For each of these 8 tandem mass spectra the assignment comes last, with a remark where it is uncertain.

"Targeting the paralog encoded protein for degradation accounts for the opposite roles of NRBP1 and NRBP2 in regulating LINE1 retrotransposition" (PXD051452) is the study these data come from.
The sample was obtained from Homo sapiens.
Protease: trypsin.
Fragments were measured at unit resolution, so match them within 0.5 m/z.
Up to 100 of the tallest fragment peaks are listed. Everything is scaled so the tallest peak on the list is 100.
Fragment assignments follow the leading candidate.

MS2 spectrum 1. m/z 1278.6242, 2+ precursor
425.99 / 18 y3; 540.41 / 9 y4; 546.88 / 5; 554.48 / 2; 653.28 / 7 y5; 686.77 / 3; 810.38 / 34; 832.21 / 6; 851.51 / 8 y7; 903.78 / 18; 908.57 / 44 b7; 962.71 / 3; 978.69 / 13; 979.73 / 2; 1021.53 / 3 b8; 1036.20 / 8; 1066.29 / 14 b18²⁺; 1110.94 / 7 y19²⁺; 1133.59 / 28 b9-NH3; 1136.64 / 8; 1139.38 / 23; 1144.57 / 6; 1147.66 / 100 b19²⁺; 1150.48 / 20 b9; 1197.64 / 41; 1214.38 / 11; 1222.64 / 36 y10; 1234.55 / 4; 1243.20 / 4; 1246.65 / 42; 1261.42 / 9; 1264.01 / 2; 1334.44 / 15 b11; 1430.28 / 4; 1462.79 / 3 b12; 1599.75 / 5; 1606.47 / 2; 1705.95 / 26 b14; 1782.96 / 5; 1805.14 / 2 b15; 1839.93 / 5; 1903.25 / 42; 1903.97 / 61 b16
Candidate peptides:
- [+42.0106]-FFDDPMLLELAKQDVVLNYPM[+15.9949] [fair, 65%]
- [+42.0106]-FFDDPMLLELAKQDVVLNYP[+15.9949]M [speculative, 20%]
Same sequence; the site is what is uncertain.
Species: Homo sapiens

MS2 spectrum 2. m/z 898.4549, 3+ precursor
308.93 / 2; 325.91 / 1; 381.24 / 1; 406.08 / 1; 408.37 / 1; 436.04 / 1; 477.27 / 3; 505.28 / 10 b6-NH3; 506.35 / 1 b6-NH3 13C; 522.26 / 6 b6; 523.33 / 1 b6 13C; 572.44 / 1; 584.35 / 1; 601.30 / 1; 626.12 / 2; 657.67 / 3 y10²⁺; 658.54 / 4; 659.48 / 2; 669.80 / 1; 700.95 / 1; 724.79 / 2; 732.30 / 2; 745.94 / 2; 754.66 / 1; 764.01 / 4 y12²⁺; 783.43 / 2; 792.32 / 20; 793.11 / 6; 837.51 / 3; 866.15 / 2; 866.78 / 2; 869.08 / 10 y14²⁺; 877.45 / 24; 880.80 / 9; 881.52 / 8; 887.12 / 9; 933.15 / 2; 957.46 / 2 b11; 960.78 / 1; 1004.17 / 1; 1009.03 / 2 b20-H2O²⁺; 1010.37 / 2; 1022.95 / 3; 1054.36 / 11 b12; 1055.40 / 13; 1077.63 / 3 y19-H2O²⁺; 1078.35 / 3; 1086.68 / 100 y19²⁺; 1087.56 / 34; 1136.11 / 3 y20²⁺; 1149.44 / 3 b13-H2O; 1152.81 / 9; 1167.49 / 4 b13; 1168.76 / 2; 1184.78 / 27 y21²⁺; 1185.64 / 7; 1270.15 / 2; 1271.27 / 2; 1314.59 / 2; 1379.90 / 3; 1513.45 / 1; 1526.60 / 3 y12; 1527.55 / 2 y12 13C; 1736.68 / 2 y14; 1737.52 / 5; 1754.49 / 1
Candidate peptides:
- GPGNPVPGPLAPLPDYM[+15.9949]SEEKLQE[+14.0157]K [tentative, 40%]
- GPGNPVPGPLAPLPDYM[+15.9949]SE[+14.0157]EKLQEK [speculative, 20%]
- GPGNPVPGPLAPLPDYM[+15.9949]SEE[+14.0157]KLQEK [speculative, 20%]
- GPGNPVPGPLAPLPDYM[+15.9949]SEEK[+14.0157]LQEK [speculative, 10%]
Same sequence; the site is what is uncertain.
Species: Homo sapiens

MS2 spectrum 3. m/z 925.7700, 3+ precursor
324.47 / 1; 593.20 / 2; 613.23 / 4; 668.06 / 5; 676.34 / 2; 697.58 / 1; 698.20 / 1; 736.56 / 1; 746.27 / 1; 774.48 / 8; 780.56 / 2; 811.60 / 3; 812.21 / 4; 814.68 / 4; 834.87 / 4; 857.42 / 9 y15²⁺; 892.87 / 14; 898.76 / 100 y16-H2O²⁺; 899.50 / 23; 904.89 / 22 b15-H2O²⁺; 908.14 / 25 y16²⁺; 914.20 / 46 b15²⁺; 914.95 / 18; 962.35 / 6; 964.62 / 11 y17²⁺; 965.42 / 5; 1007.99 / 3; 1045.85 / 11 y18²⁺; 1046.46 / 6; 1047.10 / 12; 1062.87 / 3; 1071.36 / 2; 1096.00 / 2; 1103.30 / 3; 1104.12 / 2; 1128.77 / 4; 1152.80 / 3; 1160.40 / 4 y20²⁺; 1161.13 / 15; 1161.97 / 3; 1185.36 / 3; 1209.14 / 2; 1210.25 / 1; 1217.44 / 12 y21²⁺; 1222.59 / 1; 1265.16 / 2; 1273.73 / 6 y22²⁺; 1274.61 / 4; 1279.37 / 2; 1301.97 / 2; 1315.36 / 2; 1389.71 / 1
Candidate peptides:
- QTIINDYITSQQM[+15.9949]HHNAATAM[+15.9949]AQR [speculative, 25%]

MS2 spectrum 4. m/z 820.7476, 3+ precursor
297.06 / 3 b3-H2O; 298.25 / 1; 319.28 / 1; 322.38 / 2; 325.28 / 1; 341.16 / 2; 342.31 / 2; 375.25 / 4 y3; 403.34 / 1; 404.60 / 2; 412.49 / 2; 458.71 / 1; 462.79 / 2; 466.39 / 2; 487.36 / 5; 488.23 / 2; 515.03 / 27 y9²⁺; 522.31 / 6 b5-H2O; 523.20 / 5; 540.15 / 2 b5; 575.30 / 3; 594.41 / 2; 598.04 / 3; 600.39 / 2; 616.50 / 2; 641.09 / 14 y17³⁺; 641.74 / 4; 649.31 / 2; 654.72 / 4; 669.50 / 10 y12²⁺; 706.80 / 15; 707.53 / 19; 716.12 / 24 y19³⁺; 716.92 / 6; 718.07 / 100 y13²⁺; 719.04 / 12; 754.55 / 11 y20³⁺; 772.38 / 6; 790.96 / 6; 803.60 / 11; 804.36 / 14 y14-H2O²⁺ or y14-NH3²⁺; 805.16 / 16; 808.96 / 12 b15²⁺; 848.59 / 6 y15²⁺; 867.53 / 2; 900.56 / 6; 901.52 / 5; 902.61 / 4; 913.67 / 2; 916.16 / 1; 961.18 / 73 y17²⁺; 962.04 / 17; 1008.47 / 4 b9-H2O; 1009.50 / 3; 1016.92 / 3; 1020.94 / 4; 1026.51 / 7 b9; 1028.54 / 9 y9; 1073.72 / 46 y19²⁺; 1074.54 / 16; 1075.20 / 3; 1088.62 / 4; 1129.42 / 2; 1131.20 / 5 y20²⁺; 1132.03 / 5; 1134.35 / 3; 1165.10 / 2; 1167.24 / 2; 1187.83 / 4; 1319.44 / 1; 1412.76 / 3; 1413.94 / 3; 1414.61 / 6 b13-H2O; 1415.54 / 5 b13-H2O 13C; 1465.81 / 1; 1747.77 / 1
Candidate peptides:
- QADPQPQAW[+3.9949]PPPDSPVRVDTVR [tentative, 40%]

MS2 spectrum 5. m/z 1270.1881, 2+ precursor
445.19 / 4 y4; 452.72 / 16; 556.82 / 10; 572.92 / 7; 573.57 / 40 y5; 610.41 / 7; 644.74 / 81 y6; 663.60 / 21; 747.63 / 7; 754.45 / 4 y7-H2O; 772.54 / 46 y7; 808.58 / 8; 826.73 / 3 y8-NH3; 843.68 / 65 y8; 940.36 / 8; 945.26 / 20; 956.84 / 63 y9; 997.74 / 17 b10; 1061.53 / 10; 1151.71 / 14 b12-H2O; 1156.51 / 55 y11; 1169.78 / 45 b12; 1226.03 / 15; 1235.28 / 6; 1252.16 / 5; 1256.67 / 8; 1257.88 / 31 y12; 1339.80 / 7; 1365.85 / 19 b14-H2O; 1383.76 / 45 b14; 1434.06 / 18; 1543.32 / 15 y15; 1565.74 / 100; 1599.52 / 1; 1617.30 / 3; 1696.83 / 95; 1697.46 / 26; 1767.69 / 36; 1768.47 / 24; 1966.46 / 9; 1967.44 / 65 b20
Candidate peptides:
- [+26.0157]-AGTLTVEELGATLTSLLAQAQAQAR [tentative, 40%]

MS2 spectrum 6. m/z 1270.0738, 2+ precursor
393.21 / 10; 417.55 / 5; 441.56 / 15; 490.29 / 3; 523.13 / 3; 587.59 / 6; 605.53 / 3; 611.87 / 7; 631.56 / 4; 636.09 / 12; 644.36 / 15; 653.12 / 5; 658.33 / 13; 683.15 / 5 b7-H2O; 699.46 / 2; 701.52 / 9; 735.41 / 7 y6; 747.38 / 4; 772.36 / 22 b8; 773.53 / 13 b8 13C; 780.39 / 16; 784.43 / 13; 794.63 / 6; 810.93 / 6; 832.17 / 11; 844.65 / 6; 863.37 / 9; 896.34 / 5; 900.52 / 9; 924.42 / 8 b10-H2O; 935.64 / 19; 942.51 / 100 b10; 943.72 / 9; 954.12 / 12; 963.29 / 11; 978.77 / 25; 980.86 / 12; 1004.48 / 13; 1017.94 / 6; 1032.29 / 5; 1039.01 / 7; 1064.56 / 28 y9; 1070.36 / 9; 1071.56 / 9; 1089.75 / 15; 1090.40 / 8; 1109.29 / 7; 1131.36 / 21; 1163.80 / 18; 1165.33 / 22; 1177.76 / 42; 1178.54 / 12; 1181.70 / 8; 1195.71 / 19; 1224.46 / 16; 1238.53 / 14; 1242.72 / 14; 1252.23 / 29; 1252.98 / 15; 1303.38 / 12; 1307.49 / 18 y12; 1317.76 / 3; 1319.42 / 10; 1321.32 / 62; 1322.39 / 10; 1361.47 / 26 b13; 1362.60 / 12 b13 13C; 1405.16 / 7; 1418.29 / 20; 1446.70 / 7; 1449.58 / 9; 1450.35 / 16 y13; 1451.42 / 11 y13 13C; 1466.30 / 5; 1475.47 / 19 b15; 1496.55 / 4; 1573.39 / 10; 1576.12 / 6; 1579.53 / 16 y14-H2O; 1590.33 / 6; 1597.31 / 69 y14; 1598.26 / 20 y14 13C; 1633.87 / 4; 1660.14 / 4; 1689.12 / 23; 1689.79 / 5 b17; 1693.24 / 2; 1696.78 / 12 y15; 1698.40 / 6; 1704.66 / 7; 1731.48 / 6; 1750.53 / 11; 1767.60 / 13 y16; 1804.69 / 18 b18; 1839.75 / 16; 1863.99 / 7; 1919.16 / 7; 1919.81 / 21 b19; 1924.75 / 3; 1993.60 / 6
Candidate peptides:
- DKPSGDTAAVFE[+14.0157]EGGDVDDLLDM[+15.9949]I [tentative, 55%]
- DKPSGDTAAVFEE[+14.0157]GGDVDDLLDM[+15.9949]I [speculative, 35%]
Same sequence; the site is what is uncertain.
Species: Homo sapiens

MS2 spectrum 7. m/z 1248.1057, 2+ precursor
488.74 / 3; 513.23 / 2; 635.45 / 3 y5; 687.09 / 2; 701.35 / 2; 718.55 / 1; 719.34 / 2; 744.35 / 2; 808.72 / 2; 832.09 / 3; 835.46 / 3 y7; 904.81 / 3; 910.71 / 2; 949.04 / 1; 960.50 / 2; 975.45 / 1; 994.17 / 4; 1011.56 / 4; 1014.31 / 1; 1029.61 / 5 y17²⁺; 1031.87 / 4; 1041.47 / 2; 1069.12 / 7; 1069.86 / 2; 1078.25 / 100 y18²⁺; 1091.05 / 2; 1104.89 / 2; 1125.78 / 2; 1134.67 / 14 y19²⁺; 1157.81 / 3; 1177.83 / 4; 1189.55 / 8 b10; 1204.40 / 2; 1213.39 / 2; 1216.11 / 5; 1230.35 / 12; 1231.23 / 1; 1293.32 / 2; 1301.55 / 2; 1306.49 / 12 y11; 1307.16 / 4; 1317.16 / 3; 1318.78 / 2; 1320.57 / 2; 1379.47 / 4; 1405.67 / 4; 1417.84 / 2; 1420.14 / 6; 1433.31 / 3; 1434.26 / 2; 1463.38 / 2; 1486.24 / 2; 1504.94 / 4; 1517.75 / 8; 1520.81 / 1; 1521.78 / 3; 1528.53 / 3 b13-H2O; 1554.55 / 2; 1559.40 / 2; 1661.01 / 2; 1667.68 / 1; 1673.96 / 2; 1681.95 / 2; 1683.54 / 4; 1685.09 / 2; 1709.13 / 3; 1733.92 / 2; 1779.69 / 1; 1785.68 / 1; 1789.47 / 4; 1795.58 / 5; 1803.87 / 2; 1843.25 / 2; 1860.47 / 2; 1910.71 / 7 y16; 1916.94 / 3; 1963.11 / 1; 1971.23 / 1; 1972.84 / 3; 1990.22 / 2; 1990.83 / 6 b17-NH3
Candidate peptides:
- NLIPFDQM[+15.9949]TIEDLNEAFPE[+14.0157]TK [fair, 80%]

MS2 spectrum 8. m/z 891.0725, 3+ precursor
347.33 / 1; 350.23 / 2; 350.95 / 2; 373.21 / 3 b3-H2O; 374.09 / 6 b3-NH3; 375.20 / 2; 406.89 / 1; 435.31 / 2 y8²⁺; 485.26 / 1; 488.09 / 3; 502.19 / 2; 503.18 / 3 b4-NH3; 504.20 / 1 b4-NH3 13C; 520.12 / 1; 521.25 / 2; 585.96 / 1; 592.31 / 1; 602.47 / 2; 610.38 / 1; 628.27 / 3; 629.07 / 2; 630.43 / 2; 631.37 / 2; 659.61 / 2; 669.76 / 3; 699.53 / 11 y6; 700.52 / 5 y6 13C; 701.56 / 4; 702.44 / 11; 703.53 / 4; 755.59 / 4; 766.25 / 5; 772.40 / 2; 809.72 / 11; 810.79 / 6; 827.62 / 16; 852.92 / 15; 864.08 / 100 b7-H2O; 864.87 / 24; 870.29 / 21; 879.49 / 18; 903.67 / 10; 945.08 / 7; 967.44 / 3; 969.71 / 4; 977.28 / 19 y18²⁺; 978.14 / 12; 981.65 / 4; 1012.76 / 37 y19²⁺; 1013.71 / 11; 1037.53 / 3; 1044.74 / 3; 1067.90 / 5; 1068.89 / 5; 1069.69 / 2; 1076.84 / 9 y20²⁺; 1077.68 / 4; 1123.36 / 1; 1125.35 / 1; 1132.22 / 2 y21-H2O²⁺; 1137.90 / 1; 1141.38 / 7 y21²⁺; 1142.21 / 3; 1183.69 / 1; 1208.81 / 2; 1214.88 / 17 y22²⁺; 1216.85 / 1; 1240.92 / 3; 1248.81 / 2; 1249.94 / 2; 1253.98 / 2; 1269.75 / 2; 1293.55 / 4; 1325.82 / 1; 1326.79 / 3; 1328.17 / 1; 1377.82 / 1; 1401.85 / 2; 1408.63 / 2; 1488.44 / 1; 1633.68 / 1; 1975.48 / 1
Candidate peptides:
- QDM[+15.9949]EQAM[+31.9898]TSSEMANSLGLPALKDR [tentative, 60%]
- QDMEQAM[+31.9898]TSSEM[+15.9949]ANSLGLPALKDR [speculative, 25%]
Same sequence; the site is what is uncertain.
Species: Homo sapiens